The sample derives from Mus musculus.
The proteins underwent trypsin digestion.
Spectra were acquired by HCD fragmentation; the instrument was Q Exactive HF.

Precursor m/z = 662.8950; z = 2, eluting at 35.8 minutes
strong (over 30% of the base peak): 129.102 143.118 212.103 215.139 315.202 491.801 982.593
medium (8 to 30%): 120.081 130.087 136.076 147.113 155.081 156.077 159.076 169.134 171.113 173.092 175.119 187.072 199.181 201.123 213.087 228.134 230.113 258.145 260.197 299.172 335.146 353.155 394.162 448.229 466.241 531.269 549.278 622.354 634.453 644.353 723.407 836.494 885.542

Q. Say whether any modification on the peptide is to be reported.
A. Nope.

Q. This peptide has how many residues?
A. 13 residues.

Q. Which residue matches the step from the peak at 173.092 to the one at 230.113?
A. That is a gap of 57.021, so it matches glycine (G) (residue mass 57.021).

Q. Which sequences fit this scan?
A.
  ATGLPPSQIVTIK (confident)

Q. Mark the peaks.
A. 129.102 y1-H2O | 130.087 y1-NH3 | 147.113 y1 | 155.081 b2-H2O | 173.092 b2 | 212.103 b3-H2O | 230.113 b3 | 260.197 y2 | 491.801 y9²⁺ | 622.354 internal PPSQIV | 885.542 y8 | 982.593 y9